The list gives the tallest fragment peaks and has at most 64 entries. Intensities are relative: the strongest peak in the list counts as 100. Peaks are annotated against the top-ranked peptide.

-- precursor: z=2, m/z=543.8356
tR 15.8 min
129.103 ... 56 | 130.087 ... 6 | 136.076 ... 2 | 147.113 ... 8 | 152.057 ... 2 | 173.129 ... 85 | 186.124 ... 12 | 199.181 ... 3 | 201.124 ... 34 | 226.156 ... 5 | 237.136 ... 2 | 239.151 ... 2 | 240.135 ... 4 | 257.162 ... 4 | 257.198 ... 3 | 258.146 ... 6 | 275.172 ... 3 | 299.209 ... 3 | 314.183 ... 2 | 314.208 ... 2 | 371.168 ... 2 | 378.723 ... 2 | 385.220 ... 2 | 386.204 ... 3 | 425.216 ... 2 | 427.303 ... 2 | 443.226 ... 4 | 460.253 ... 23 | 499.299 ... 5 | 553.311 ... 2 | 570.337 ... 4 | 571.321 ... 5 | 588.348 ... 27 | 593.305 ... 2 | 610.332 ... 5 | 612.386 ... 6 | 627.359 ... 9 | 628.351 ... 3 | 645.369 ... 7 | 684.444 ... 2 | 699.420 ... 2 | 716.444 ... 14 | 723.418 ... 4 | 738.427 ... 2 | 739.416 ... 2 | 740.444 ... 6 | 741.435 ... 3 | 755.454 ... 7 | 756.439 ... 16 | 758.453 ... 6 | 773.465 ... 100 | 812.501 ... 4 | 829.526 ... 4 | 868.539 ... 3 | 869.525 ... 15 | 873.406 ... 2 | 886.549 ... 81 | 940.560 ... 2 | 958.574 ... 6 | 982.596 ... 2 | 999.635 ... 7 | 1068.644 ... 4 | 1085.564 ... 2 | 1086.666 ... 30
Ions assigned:
- 147.113: y1
- 275.172: y2
- 460.253: y4
- 588.348: y5
- 716.444: y6
- 773.465: y7
- 886.549: y8
- 999.635: y9
- 201.124: b2
- 314.208: b3
- 684.444: b7
- 812.501: b8
- 940.560: b9
- 129.103: y1-H2O
- 130.087: y1-NH3
- 257.162: y2-H2O
- 258.146: y2-NH3
- 385.220: y3-H2O
- 386.204: y3-NH3
- 443.226: y4-NH3
- 571.321: y5-NH3
- 699.420: y6-NH3
- 756.439: y7-NH3
- 378.723: y7-NH3^2+
- 869.525: y8-NH3
- 173.129: a2
- 1086.666: precursor
- 186.124: int. GK
- 257.198: int. KK
- 299.209: int. IGK
- 314.183: int. KGQ
- 427.303: int. IGKK
Candidates, best first:
1. SLIGKKGQQK	very high, 99%
PTMs: none
Chemical formula: C47H87N15O14
Precursor error: +0.9 ppm
Share of listed intensity explained: 82%
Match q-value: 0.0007
Precursor neutral mass: 1085.657 Da

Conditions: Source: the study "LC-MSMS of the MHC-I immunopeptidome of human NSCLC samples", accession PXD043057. organism=Homo sapiens. Conditions of this sample: material: lung tumor tissue; clinical group: non-small cell lung carcinoma; extract: MHC class I immunoprecipitation (W6/32), eluted peptides. The experiment did not involve protease digestion of the sample. MS used: orbitrap.